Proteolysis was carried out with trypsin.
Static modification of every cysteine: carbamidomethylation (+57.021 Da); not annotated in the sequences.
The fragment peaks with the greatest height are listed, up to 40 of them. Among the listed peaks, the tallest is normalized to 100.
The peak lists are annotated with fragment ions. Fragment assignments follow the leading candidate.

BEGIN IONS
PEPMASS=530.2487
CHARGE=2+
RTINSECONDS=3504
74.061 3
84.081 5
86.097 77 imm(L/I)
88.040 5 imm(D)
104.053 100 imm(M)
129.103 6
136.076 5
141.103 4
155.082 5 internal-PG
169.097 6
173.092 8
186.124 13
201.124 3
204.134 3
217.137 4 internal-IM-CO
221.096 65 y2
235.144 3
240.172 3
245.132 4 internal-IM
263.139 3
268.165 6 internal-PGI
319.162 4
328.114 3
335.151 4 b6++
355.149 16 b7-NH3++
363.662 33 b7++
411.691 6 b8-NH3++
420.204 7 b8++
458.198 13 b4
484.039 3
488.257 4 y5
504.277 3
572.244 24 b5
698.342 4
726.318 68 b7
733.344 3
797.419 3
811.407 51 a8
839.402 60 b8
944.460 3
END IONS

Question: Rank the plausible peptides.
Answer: GREDNPGIMA
Confidence: 98%